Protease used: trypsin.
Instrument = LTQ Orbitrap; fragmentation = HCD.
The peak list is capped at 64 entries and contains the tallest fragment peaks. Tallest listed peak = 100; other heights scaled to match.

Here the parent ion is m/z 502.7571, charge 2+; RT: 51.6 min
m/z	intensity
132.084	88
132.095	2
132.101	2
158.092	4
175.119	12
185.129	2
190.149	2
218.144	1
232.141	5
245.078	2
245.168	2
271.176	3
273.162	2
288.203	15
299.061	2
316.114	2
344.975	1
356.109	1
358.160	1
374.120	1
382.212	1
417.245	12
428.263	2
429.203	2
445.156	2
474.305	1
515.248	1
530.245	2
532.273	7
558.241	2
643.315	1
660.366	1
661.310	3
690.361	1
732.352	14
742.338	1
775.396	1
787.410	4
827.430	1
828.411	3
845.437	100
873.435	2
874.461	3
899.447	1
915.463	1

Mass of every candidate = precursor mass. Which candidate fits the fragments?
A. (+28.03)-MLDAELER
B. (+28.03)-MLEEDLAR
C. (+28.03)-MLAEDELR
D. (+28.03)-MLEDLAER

(+28.03)-MLAEDELR (C). b and y ions matched in the spectrum: 5 for A, 4 for B, 8 for C and 4 for D.

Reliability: 0.90
Labelled peaks: [(175.119, "y1+"), (288.203, "y2+"), (417.245, "y3+"), (532.273, "y4+"), (661.310, "y5+"), (732.352, "y6+"), (845.437, "y7+"), (273.162, "b2+"), (158.092, "y1-NH3+"), (271.176, "y2-NH3+"), (515.248, "y4-NH3+"), (827.430, "y7-H2O+"), (828.411, "y7-NH3+"), (132.084, "a1+"), (245.168, "a2+"), (185.129, "LA internal"), (245.078, "ED internal"), (316.114, "AED internal"), (356.109, "EDE-H2O internal"), (358.160, "DEL internal"), (374.120, "EDE internal"), (445.156, "AEDE internal")]